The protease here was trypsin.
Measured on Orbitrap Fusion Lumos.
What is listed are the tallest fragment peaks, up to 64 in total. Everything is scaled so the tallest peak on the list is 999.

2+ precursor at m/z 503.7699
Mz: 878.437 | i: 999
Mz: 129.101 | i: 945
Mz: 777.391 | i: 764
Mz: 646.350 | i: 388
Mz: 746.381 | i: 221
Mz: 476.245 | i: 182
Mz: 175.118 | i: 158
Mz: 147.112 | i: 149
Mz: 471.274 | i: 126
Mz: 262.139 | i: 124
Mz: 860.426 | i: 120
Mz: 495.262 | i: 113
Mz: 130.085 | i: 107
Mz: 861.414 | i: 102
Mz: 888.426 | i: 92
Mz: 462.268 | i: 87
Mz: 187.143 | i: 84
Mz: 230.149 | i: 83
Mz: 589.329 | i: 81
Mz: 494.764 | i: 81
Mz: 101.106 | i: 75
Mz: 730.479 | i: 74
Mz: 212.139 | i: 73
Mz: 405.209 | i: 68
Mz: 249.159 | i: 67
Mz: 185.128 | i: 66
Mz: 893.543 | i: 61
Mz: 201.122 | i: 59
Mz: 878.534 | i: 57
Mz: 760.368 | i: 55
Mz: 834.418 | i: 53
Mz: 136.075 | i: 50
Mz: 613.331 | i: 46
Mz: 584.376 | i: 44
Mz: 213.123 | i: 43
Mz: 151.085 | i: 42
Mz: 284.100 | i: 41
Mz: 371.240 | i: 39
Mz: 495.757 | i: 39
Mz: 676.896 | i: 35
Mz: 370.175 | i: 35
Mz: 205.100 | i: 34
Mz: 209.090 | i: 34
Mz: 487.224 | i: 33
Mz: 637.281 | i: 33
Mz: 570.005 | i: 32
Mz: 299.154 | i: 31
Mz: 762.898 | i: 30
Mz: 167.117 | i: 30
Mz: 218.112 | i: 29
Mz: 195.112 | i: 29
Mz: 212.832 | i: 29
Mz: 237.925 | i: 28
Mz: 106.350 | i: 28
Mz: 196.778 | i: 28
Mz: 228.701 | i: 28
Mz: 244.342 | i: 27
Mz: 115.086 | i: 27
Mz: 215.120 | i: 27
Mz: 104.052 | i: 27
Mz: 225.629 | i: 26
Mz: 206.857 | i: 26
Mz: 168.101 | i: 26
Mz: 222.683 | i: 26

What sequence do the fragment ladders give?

At charge 2+, a precursor m/z of 503.7699 gives a neutral mass of 1005.525 Da.

Reading from the C-terminal end, the y series starts at water plus a proton (19.018):
y1 175.118: +156.100 = R
y3 405.209: +230.091 = perhaps E + T, or M + V (order unknown)
y4 476.245: +71.036 = A
y5 589.329: +113.084 = L/I
y6 646.350: +57.021 = G
y7 777.391: +131.041 = M
y8 878.437: +101.046 = T
Delta (MH+ - last y): 128.10 = K

Result: KTMGLA[230.091]R, incomplete where a mass is shown. L is written for L/I.

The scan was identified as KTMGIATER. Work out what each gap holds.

230.091 = TE (calculated 230.090)
Its calculated mass is 1005.528 Da, and the precursor gives 1005.525.

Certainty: near certain
Fragment matches:
a1 101.106
immonium M 104.052
y1 175.118
internal-IA 185.128
b2-H2O 212.139
b2-NH3 213.123
b2 230.149
y3 405.209
y4 476.245
p-H2O^2 494.764
y5 589.329
y6 646.350
y7-NH3 760.368
y7 777.391
y8-H2O 860.426
y8-NH3 861.414
y8 878.437